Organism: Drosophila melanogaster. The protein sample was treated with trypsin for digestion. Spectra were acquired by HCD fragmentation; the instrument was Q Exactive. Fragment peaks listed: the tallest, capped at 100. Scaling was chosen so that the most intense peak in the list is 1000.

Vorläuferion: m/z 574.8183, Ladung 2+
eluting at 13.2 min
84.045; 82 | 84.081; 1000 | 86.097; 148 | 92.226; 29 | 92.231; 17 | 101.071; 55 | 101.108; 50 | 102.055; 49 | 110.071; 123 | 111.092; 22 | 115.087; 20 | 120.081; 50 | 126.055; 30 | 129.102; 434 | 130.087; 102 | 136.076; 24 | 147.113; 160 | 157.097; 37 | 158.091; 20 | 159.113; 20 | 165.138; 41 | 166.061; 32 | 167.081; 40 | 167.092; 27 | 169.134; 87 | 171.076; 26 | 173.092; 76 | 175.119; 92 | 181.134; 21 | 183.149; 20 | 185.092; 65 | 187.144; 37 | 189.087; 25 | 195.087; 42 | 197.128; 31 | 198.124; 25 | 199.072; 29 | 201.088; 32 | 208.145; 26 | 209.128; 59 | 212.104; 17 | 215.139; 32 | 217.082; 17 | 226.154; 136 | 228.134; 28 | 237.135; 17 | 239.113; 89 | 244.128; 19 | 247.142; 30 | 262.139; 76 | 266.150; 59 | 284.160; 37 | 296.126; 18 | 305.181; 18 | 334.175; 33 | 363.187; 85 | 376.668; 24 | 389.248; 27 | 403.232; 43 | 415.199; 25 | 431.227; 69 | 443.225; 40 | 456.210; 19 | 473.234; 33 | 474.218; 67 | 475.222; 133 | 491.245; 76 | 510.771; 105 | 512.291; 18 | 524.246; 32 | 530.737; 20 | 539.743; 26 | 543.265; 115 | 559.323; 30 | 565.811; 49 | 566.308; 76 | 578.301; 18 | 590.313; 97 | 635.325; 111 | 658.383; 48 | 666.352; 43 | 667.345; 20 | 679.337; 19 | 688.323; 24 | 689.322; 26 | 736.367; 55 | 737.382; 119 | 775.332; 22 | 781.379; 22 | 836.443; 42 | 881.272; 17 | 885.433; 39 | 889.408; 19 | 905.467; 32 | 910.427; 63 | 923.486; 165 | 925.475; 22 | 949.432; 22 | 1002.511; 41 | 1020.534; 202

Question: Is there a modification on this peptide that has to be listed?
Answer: No, there is none to report.

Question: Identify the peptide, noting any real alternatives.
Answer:
1. KPSVFVQTDK (99%)

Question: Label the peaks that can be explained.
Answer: immonium K-NH3 at 84.081; y1-H2O at 129.102; y9 at 1020.534; y8 at 923.486; y1 at 147.113; b2 at 226.154; y6 at 737.382; y9++ at 510.771; y1-NH3 at 130.087; y5 at 590.313; y3 at 363.187; immonium Q-NH3 at 84.045; precursor-NH3++ at 566.308; y2 at 262.139; y4 at 491.245; PSVF internal at 431.227; y4-NH3 at 474.218; b2-NH3 at 209.128; PSV-H2O internal at 266.150; immonium Q at 101.071; a1 at 101.108; immonium F at 120.081; precursor-H2O++ at 565.811; y7 at 836.443; PSV internal at 284.160; y4-H2O at 473.234; SVF internal at 334.175; y8-H2O at 905.467; b5 at 559.323; b2-H2O at 208.145; y2-H2O at 244.128

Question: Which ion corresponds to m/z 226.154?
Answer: Identity of m/z 226.154: b2 - the first 2 residues (KP), charge 1+.

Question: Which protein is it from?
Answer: CD109 antigen (Tep2, Q9NFV7), residues 113 to 122; number of other genes with the same peptide: 1.

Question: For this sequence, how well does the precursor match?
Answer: Compared with the calculated m/z (574.8191), the error amounts to -1.5 ppm.

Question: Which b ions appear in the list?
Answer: b2 and b5.